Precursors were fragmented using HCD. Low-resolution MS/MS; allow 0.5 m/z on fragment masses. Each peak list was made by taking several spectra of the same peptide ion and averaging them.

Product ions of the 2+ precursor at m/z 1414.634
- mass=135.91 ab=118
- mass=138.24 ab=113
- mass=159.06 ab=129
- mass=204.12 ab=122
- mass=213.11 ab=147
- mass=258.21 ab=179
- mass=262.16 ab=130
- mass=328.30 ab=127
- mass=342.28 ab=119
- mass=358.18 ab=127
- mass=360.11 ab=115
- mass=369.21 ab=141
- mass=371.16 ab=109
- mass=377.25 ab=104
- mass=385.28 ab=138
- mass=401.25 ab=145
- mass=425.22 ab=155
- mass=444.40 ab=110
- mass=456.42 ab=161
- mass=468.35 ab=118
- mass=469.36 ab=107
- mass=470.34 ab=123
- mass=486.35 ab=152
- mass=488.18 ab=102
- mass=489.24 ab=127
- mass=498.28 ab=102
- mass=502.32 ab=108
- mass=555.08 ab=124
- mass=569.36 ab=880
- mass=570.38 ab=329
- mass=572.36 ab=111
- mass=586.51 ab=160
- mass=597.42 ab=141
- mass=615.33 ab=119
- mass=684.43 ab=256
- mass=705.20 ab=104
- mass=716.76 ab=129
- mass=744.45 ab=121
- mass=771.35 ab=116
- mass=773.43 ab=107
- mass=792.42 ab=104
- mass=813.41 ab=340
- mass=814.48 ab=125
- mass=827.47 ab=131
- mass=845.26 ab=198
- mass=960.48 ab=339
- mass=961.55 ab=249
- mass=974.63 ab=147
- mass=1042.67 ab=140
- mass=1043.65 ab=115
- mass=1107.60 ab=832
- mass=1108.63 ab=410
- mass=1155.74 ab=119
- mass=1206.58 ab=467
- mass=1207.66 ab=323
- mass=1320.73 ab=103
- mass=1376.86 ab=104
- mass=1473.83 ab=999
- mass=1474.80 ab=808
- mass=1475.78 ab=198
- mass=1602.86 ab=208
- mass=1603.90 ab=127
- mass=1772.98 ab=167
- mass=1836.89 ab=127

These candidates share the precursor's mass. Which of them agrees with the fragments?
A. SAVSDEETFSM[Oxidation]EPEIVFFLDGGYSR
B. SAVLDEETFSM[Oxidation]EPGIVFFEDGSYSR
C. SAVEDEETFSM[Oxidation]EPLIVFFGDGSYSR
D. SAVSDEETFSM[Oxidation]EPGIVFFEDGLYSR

Answer: B
Match counts for b and y ions: 5 for A, 20 for B, 7 for C and 5 for D.

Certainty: 99%
Peak annotations: 1473.83 (y13+) | 569.36 (y5+) | 1107.60 (y9+) | 1474.80 (y13+ iso1) | 1206.58 (y10+) | 1108.63 (y9+ iso1) | 813.41 (y7+) | 960.48 (y8+) | 570.38 (y5+ iso1) | 1207.66 (y10+ iso1) | 684.43 (y6+) | 961.55 (y8+ iso1) | 1602.86 (y14+) | 258.21 (b3+) | 425.22 (y3+) | 486.35 (b5+) | 974.63 (b9-H2O+) | 597.42 (b6-H2O+) | 827.47 (b8-H2O+) | 262.16 (y2+) | 159.06 (b2+) | 1836.89 (y16+) | 1603.90 (y14+ iso1) | 814.48 (y7+ iso1) | 744.45 (b7+) | 615.33 (b6+) | 468.35 (b5-H2O+) | 371.16 (b4+) | 1376.86 (y12+)